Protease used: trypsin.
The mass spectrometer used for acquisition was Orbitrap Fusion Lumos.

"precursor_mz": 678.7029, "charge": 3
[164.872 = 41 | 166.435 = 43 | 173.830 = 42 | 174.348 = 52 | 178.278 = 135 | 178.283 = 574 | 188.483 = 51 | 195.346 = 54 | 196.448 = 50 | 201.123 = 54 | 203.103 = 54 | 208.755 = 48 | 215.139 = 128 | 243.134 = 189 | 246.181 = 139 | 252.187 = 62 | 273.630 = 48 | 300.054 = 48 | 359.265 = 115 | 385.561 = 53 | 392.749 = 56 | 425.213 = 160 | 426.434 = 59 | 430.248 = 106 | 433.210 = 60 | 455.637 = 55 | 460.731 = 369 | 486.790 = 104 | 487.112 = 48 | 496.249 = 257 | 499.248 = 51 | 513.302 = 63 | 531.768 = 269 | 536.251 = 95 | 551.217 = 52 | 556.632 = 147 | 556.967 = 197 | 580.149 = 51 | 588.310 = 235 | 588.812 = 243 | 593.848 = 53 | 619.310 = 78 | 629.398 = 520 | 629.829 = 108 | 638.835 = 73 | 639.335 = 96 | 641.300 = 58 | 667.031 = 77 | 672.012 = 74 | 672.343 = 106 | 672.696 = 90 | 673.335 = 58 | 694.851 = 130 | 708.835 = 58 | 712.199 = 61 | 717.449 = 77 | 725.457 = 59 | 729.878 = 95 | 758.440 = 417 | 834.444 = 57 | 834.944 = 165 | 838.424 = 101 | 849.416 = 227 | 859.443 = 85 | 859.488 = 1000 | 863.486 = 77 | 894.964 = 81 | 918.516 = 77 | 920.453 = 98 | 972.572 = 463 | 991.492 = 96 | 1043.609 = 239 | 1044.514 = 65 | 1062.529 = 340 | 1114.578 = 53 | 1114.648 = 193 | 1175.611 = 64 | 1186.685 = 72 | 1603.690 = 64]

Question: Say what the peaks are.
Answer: {"y2": 246.181, "y3": 359.265, "y6": 629.398, "y7": 758.440, "y8": 859.488, "y8²⁺": 430.248, "y9": 972.572, "y9²⁺": 486.790, "y10": 1043.609, "y11": 1114.648, "b2": 243.134, "b6": 619.310, "b8": 849.416, "b9": 920.453, "b10": 991.492, "b11": 1062.529, "b12": 1175.611, "y10-H2O²⁺": 513.302, "b11-H2O": 1044.514, "a2": 215.139, "prec-H2O³⁺": 672.696}

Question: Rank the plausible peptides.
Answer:
1) IEAGTFMVAAAITEGNVLVK | firm, 99%

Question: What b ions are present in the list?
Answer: b2, b6, b8, b9, b10, b11 and b12.

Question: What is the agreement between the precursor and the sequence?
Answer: We calculate m/z 678.7028, so the error is +0.1 ppm.